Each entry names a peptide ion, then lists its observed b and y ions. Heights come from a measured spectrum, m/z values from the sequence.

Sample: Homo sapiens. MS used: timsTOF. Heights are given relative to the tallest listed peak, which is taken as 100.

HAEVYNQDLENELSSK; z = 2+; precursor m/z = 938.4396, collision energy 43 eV
```
m/z 209.10 (71) = b_2
m/z 338.15 (40) = b_3
m/z 434.26 (58) = y_4
m/z 437.21 (100) = b_4
m/z 563.30 (45) = y_5
m/z 600.28 (90) = b_5
m/z 677.35 (55) = y_6
m/z 806.39 (31) = y_7
m/z 842.38 (67) = b_7
m/z 957.41 (52) = b_8
m/z 1070.49 (52) = b_9
m/z 1538.73 (32) = y_13
```

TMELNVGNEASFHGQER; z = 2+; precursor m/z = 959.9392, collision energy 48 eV
```
m/z 362.14 (93) = b_3
m/z 432.22 (60) = y_3
m/z 475.22 (76) = b_4
m/z 489.24 (69) = y_4
m/z 589.27 (38) = b_5
m/z 626.30 (36) = y_5
m/z 688.33 (100) = b_6
m/z 745.35 (54) = b_7
m/z 860.40 (62) = y_7
m/z 931.44 (57) = y_8
m/z 988.44 (47) = b_9
m/z 1060.48 (74) = y_9
m/z 1146.51 (25) = b_11
m/z 1174.52 (25) = y_10
m/z 1231.55 (28) = y_11
m/z 1330.61 (30) = y_12
m/z 1444.66 (37) = y_13
```

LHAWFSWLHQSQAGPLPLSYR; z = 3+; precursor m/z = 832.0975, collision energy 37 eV
```
m/z 251.15 (30) = b_2
m/z 322.19 (26) = b_3
m/z 508.27 (100) = b_4
m/z 635.35 (45) = y_5
m/z 653.83 (42) = b_10++
m/z 655.34 (50) = b_5
m/z 742.37 (9) = b_6
m/z 761.37 (62) = b_12++
m/z 783.92 (56) = y_14++
m/z 796.89 (64) = b_13++
m/z 845.49 (18) = y_7
m/z 902.51 (56) = y_8
m/z 920.48 (59) = y_16++
m/z 973.55 (22) = y_9
m/z 994.01 (58) = y_17++
m/z 1041.53 (7) = b_8
m/z 1079.06 (42) = b_19++
m/z 1087.05 (43) = y_18++
m/z 1101.61 (34) = y_10
m/z 1122.57 (60) = y_19++
```

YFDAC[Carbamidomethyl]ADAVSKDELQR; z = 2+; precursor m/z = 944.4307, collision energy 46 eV
```
m/z 416.26 (59) = y_3
m/z 426.17 (23) = b_3
m/z 497.20 (60) = b_4
m/z 545.30 (9) = y_4
m/z 657.23 (10) = b_5
m/z 660.33 (69) = y_5
m/z 728.27 (100) = b_6
m/z 788.43 (48) = y_6
m/z 843.30 (37) = b_7
m/z 875.46 (42) = y_7
m/z 914.33 (25) = b_8
m/z 1045.56 (51) = y_9
m/z 1160.59 (69) = y_10
m/z 1231.63 (36) = y_11
m/z 1391.66 (22) = y_12
```

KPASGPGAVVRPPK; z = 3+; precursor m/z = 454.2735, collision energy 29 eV
```
m/z 297.19 (63) = b_3
m/z 341.22 (36) = y_3
m/z 441.25 (18) = b_5
m/z 460.79 (61) = y_9++
m/z 489.30 (39) = y_10++
m/z 497.32 (37) = y_4
m/z 510.80 (89) = b_11++
m/z 532.81 (39) = y_11++
m/z 538.30 (42) = b_6
m/z 568.33 (100) = y_12++
m/z 595.32 (84) = b_7
m/z 596.39 (88) = y_5
m/z 607.85 (60) = b_13++
m/z 616.86 (70) = y_13++
m/z 666.36 (55) = b_8
m/z 695.46 (47) = y_6
m/z 765.43 (34) = b_9
m/z 766.49 (33) = y_7
m/z 823.51 (56) = y_8
m/z 864.49 (25) = b_10
m/z 920.57 (46) = y_9
m/z 977.59 (21) = y_10
m/z 1064.62 (33) = y_11
m/z 1135.66 (43) = y_12
```

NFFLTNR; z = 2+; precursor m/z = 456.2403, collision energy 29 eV
```
m/z 289.16 (17) = y_2
m/z 390.21 (27) = y_3
m/z 409.19 (8) = b_3
m/z 503.29 (41) = y_4
m/z 650.36 (100) = y_5
m/z 797.43 (3) = y_6
```

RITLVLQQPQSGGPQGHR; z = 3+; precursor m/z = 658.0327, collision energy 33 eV
```
m/z 412.77 (100) = b_7++
m/z 583.39 (64) = b_5
m/z 594.31 (41) = y_5
m/z 651.33 (47) = y_6
m/z 695.35 (62) = y_13++
m/z 696.48 (33) = b_6
m/z 795.39 (48) = y_8
m/z 824.54 (77) = b_7
m/z 952.59 (17) = b_8
m/z 1020.50 (45) = y_10
```